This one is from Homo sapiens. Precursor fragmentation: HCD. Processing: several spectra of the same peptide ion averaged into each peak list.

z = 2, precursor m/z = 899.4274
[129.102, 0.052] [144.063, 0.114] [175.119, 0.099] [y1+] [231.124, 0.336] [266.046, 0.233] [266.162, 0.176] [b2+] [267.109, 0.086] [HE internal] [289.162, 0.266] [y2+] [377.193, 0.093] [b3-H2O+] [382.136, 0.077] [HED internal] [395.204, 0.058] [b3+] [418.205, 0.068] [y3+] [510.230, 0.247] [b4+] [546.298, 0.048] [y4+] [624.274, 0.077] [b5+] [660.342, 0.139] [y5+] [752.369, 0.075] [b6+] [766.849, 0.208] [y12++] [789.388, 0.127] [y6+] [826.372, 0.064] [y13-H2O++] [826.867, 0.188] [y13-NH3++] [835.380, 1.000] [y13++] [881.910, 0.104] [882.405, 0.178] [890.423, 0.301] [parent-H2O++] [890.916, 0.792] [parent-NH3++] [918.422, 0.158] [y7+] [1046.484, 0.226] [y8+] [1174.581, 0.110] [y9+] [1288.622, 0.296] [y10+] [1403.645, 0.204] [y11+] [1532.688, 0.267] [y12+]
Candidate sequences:
#1 KHEDNKQEENKENR | 99%
Monoisotopic mass: 1796.8402 Da | Matched intensity: 84% | Backbone bonds with an ion: 13 of 13 | Source protein: Filaggrin (FLG, P20930) | Order not fixed by the main ion series: none